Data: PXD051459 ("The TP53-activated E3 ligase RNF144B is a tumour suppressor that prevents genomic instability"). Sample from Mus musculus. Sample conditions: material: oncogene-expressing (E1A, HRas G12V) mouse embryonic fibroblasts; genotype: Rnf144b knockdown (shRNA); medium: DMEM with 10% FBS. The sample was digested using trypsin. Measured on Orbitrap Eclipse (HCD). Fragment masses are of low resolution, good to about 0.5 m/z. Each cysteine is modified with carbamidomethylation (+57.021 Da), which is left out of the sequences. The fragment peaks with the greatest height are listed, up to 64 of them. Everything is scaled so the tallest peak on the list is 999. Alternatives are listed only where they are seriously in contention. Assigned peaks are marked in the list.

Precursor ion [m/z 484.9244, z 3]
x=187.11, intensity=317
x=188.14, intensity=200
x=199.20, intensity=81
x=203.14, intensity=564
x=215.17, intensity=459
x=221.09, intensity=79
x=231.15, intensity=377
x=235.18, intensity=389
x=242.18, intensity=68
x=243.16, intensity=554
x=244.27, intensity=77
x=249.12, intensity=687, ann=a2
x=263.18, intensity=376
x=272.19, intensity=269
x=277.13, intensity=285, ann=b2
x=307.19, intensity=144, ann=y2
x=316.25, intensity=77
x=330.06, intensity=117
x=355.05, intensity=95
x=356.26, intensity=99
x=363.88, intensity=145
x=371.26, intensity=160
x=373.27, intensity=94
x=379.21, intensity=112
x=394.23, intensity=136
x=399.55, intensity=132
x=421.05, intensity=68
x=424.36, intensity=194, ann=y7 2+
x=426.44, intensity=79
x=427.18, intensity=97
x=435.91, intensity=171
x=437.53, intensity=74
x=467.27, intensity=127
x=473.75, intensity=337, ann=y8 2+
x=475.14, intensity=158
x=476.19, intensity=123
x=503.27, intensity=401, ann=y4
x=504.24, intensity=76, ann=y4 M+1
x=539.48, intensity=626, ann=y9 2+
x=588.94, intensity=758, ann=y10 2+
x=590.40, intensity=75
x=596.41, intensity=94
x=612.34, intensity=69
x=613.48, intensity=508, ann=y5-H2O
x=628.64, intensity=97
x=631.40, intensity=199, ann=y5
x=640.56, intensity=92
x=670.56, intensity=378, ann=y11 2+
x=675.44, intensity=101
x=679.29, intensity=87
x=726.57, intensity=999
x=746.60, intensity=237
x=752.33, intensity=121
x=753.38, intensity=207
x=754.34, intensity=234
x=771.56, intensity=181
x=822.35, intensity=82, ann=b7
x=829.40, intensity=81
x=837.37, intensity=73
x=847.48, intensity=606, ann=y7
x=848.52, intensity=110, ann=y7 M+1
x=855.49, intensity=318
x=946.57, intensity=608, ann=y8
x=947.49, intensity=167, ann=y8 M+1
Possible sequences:
- IYVMVTDKPVCK, probability 99%
Chemical formula: C65H109N15O18S2 | Precursor mass error: -0.2 ppm | From protein: Testin (Tes, P47226) | Residues: 341-352 | Observed mass: 1451.751 Da | Stretches of unproven order: T6-D7, P9-V10, C11-K12